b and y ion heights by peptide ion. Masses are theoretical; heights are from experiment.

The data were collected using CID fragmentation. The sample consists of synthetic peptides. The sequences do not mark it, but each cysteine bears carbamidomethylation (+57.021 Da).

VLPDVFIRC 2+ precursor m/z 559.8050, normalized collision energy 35
(179.048,1) <y1>
(213.160,3) <b2>
(298.155,1) <y4^2+>
(335.150,2) <y2>
(347.689,1) <y5^2+>
(448.234,3) <y3>
(453.729,100) <y7^2+>
(510.271,1) <y8^2+>
(524.308,3) <b5>
(595.302,3) <y4>
(671.376,2) <b6>
(694.370,1) <y5>
(784.460,1) <b7>
(809.397,1) <y6>
(906.450,17) <y7>
(940.561,3) <b8>

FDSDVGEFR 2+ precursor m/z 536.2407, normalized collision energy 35
(254.629,1) <y4^2+>
(263.103,39) <b2>
(304.164,1) <y5^2+>
(322.187,29) <y2>
(350.135,7) <b3>
(405.193,2) <y7^2+>
(451.230,8) <y3>
(462.707,1) <y8^2+>
(465.162,16) <b4>
(508.251,100) <y4>
(564.230,32) <b5>
(607.320,39) <y5>
(621.251,3) <b6>
(722.347,15) <y6>
(750.294,7) <b7>
(809.379,89) <y7>
(897.362,2) <b8>
(924.406,8) <y8>

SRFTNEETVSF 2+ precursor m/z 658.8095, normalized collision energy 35
(244.140,2) <b2>
(253.118,48) <y2>
(352.187,4) <y3>
(368.175,1) <b6^2+>
(391.209,1) <b3>
(432.696,1) <b7^2+>
(453.234,4) <y4>
(483.220,5) <b8^2+>
(492.257,3) <b4>
(532.754,22) <b9^2+>
(576.270,69) <b10^2+>
(582.277,5) <y5>
(606.299,4) <b5>
(615.293,1) <y10^2+>
(711.320,2) <y6>
(735.342,7) <b6>
(825.362,1) <y7>
(864.385,13) <b7>
(926.410,1) <y8>
(965.432,16) <b8>
(1064.501,100) <b9>
(1073.479,2) <y9>
(1151.533,8) <b10>

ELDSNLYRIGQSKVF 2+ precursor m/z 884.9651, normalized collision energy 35
(265.155,1) <y2>
(358.161,1) <b3>
(389.727,1) <y7^2+>
(393.250,1) <y3>
(445.193,1) <b4>
(467.777,1) <y8^2+>
(480.282,3) <y4>
(496.246,1) <b8^2+>
(549.309,1) <y9^2+>
(559.236,2) <b5>
(581.299,1) <b10^2+>
(605.851,1) <y10^2+>
(608.340,1) <y5>
(645.328,1) <b11^2+>
(662.872,1) <y11^2+>
(665.362,6) <y6>
(672.320,5) <b6>
(688.844,1) <b12^2+>
(706.388,27) <y12^2+>
(752.891,8) <b13^2+>
(763.902,6) <y13^2+>
(778.446,4) <y7>
(802.426,100) <b14^2+>
(820.444,6) <y14^2+>
(835.383,2) <b7>
(934.547,9) <y8>
(991.484,13) <b8>
(1097.610,10) <y9>
(1104.568,15) <b9>
(1161.590,5) <b10>
(1210.694,3) <y10>
(1289.648,13) <b11>
(1324.737,1) <y11>
(1376.680,7) <b12>
(1411.769,1) <y12>
(1504.775,2) <b13>
(1526.796,1) <y13>

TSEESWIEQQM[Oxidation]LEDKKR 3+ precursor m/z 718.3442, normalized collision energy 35
(216.158,1) <y3^2+>
(303.214,1) <y2>
(318.130,1) <b3>
(338.193,1) <y5^2+>
(394.735,1) <y6^2+>
(431.309,5) <y3>
(447.172,5) <b4>
(468.253,2) <y7^2+>
(532.282,3) <y8^2+>
(534.204,3) <b5>
(546.336,2) <y4>
(596.311,8) <y9^2+>
(660.832,25) <y10^2+>
(675.378,3) <y5>
(788.462,1) <y6>
(810.414,34) <y12^2+>
(833.368,3) <b7>
(853.930,59) <y13^2+>
(918.451,54) <y14^2+>
(935.498,1) <y7>
(962.410,1) <b8>
(982.973,100) <y15^2+>
(989.957,1) <b16^2+>
(1026.489,15) <y16^2+>
(1063.556,1) <y8>
(1090.469,1) <b9>
(1191.615,1) <y9>
(1218.527,1) <b10>
(1320.658,1) <y10>
(1365.563,1) <b11>
(1478.647,1) <b12>
(1607.689,1) <b13>
(1722.716,1) <b14>

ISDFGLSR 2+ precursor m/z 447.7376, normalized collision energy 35
(175.119,2) <y1>
(201.123,27) <b2>
(262.151,11) <y2>
(290.166,1) <y5^2+>
(316.150,14) <b3>
(347.680,2) <y6^2+>
(375.235,8) <y3>
(391.196,2) <y7^2+>
(432.257,45) <y4>
(463.219,8) <b4>
(520.240,4) <b5>
(579.325,30) <y5>
(633.324,6) <b6>
(694.352,100) <y6>
(720.356,1) <b7>
(781.384,48) <y7>

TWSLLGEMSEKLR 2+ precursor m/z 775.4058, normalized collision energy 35
(288.134,11) <b2>
(288.203,11) <y2>
(375.166,4) <b3>
(382.210,1) <y6^2+>
(416.298,8) <y3>
(446.731,1) <y7^2+>
(475.242,2) <y8^2+>
(488.250,4) <b4>
(531.784,4) <y9^2+>
(545.341,5) <y4>
(588.326,8) <y10^2+>
(601.334,4) <b5>
(631.808,26) <b11^2+>
(631.842,26) <y11^2+>
(632.373,26) <y5>
(658.356,2) <b6>
(688.350,1) <b12^2+>
(724.882,9) <y12^2+>
(763.413,24) <y6>
(787.398,1) <b7>
(892.456,15) <y7>
(918.439,2) <b8>
(949.477,100) <y8>
(1005.471,1) <b9>
(1062.561,38) <y9>
(1134.514,2) <b10>
(1175.645,7) <y10>
(1262.609,24) <b11>
(1262.677,24) <y11>
(1375.693,4) <b12>

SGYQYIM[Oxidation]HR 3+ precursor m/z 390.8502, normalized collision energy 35
(145.061,7) <b2>
(156.593,1) <y2^2+>
(175.119,1) <y1>
(230.110,1) <y3^2+>
(286.652,2) <y4^2+>
(308.124,3) <b3>
(312.178,2) <y2>
(368.184,12) <y5^2+>
(432.213,21) <y6^2+>
(436.183,1) <b4>
(459.213,6) <y3>
(498.716,1) <b8^2+>
(513.745,100) <y7^2+>
(542.256,54) <y8^2+>
(572.297,2) <y4>
(599.246,3) <b5>
(712.330,1) <b6>
(735.361,3) <y5>
(859.365,1) <b7>
(863.419,1) <y6>